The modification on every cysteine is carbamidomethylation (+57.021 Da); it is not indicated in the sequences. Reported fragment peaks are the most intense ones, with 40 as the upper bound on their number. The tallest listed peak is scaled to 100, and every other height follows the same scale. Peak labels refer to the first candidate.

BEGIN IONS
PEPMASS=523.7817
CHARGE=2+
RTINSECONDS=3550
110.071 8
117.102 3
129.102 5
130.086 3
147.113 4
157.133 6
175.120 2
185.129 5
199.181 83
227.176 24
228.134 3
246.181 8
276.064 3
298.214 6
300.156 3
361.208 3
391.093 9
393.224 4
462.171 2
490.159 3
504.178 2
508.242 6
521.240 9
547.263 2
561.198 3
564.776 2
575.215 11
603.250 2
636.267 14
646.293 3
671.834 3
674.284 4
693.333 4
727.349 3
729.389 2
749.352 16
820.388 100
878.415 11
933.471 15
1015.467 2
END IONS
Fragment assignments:
129.102  y1-H2O
130.086  y1-NH3
147.113  y1
157.133  IA-CO internal
185.129  IA internal
199.181  a2
227.176  b2
246.181  y2
276.064  DC internal
298.214  b3
300.156  ALD internal
361.208  y3
391.093  DCD internal
490.159  DCDV internal
504.178  LDCD internal
521.240  y4
636.267  y5
749.352  y6
820.388  y7
933.471  y8
Likeliest peptide: IIALDCDVK
Estimated confidence: 0.99
Also possible: none close
Mods: only the fixed ones
Elemental formula: C45H79N11O15S
Error: +1.0 ppm
Intensity explained: 80%
Neutral mass: 1045.549 Da
Order taken from the database: none

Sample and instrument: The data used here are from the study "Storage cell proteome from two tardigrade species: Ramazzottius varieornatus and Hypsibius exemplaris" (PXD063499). The study covers Ramazzottius varieornatus and Hypsibius exemplaris. Sample conditions: material: storage cells; treatment: starved 48 h. The proteins underwent trypsin digestion. Measured on Orbitrap Exploris 480 (HCD).